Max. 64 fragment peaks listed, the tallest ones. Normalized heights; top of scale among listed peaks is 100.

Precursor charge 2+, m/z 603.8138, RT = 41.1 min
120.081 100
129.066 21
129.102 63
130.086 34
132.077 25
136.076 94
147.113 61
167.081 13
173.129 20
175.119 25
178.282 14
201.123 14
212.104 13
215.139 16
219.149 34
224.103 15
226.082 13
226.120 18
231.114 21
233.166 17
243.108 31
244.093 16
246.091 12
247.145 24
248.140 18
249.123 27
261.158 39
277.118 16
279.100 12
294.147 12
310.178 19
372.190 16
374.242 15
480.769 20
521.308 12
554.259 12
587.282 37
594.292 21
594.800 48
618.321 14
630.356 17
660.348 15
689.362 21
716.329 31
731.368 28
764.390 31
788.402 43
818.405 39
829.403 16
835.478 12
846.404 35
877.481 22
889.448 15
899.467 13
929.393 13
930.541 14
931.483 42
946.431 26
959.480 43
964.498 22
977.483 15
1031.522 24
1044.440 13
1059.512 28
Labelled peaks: immonium F at 120.08 | y1-H2O at 129.10 | y1 at 147.11 | precursor-H2O^2 at 594.80 | y2 at 261.16 | y1-NH3 at 130.09 | y6 at 764.39 | b3 at 243.11 | y7 at 877.48 | y8 at 964.50 | b2 at 129.07 | y3 at 374.24 | b3-NH3 at 226.08 | y4 at 521.31
Best match: GANSLNEFINK - 0.99
PTMs: none; Molecular formula: C52H83N15O18; Calculated mass: 1205.6041 Da; Precursor mass error: +7.4 ppm; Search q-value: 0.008; Neutral mass: 1205.613 Da; Residues the ladder does not order: G1-A2, N6-E7

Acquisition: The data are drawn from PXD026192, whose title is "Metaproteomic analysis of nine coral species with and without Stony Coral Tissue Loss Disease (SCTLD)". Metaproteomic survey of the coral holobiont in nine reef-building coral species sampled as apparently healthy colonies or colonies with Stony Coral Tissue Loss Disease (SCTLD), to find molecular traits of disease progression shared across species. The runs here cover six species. The sample: organism: Colpophyllia natans; material: coral nubbin (tissue with skeleton). The digesting enzyme was trypsin. Which instrument? Orbitrap Fusion Lumos.